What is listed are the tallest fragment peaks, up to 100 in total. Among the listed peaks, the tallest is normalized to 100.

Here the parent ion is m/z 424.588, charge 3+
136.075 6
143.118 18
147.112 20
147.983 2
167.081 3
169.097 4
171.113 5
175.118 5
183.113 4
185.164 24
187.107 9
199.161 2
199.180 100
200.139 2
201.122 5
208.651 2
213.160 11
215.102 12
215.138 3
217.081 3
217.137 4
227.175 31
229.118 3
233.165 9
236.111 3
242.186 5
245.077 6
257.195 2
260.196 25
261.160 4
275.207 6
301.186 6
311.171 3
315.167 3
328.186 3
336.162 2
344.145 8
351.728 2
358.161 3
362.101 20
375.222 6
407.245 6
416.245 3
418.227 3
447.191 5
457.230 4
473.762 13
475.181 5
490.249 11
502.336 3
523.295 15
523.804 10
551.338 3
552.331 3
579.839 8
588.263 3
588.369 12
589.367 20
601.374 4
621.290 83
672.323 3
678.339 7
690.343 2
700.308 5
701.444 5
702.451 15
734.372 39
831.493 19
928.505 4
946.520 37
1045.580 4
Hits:
1) ILVDELSNLKK: firm
PTMs: none | Formula: C57H102N14O18 | Cleavages seen: 9 of 10 | Protein match: ASNSD1 upstream open reading frame protein (Asdurf, A0A9J7FBW0) | Organism: Cricetulus griseus | Observed mass: 1270.742 Da | Order taken from the database: N8-L9
Marked peaks: 147.112 -> y1 +K | 275.207 -> y2 +K | 502.336 -> y4 +NL | 589.367 -> y5 +S | 702.451 -> y6 +L | 351.728 -> y6^2 | 831.493 -> y7 +E | 416.245 -> y7^2 | 946.520 -> y8 +D | 473.762 -> y8^2 | 1045.580 -> y9 +V | 523.295 -> y9^2 | 579.839 -> y10^2 +L | 227.175 -> b2 +IL | 257.195 -> y2-H2O | 407.245 -> y7-H2O^2 | 928.505 -> y8-H2O | 199.180 -> a2 | 183.113 -> int LS-H2O | 185.164 -> int LV-CO | 187.107 -> int VD-CO | 201.122 -> int LS | 213.160 -> int LV | 215.102 -> int VD | 217.081 -> int DE-CO | 242.186 -> int LK | 245.077 -> int DE | 315.167 -> int LSN | 328.186 -> int LVD | 344.145 -> int VDE | 358.161 -> int DEL | 457.230 -> int LVDE
Likely interfering peptide: LLMDDLK/2 at m/z 424.23, with 260.196 -> y2 | 375.222 -> y3 | 490.249 -> y4 | 621.290 -> y5 | 734.372 -> y6

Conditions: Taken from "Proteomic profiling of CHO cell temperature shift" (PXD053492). Species of origin: Cricetulus griseus. The sample: strain: CHO-K1 (monoclonal antibody producing); material: cells; medium: SFM-II; treatment: 37 °C (no shift). The peptides result from digestion with trypsin. For these measurements the instrument was Orbitrap Eclipse and fragmentation was done by HCD.